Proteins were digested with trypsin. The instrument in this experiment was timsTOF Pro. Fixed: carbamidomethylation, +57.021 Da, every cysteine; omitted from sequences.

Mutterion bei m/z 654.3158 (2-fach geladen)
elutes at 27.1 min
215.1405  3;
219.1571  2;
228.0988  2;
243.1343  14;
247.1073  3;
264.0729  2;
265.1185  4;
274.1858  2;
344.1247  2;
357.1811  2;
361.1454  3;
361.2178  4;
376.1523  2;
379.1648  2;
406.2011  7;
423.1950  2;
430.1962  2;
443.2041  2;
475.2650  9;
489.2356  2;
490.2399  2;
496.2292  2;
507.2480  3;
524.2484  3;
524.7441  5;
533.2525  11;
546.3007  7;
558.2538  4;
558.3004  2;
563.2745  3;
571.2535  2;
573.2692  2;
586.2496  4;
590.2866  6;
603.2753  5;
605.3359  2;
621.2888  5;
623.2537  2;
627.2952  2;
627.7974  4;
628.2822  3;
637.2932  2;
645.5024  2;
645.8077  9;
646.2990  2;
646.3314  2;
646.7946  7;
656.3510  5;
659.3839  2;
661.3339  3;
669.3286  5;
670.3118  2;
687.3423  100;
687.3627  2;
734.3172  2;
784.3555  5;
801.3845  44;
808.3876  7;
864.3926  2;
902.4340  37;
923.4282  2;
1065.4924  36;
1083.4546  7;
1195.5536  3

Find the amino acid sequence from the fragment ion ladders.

Neutral mass 1306.617 Da (precursor m/z 654.3158, 2+).

Beginning at water plus a proton (19.018), read the y ions from the C-terminus:
y2 274.1858: +255.1680 = a gap, perhaps R + V
y3 361.2178: +87.0320 = S
y4 475.2650: +114.0472 = N
y5 590.2866: +115.0216 = D
y6 687.3423: +97.0557 = P
y7 801.3845: +114.0422 = N
y8 902.4340: +101.0495 = T
y9 1065.4924: +163.0584 = Y
Step from the last y ion to MH+: 242.13 = a gap, perhaps E + L/I, or K + N

Take a proton (1.007) as the start and read the b series from the N-terminus:
b2 243.1343: +242.1270 = a gap, perhaps E + L/I, or K + N
b3 406.2011: +163.0668 = Y
b4 507.2480: +101.0469 = T
b5 621.2888: +114.0408 = N

What the steps support is {242.1270}YTNPDNS{255.1680}; they leave the rest open.

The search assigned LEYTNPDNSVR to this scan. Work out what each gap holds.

LE weighs 242.127, for the gap of 242.1270.
VR weighs 255.170, for the gap of 255.1680.
Peptide mass: 1306.615 Da (calculated).

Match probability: 0.99
Interpreted peaks: y2 at 274.1858, y3 at 361.2178, y4 at 475.2650, y5 at 590.2866, y6 at 687.3423, y7 at 801.3845, y8 at 902.4340, y9 at 1065.4924, y9^2 at 533.2525, b2 at 243.1343, b3 at 406.2011, b4 at 507.2480, b5 at 621.2888, y5-NH3 at 573.2692, y6-H2O at 669.3286, y6-NH3 at 670.3118, y7-NH3 at 784.3555, y8-NH3^2 at 443.2041, y9-H2O^2 at 524.2484, y9-NH3^2 at 524.7441, b4-H2O at 489.2356, b5-H2O at 603.2753, a2 at 215.1405, precursor-NH3^2 at 645.8077, int. YT-H2O at 247.1073, int. YT at 265.1185, int. YTN at 379.1648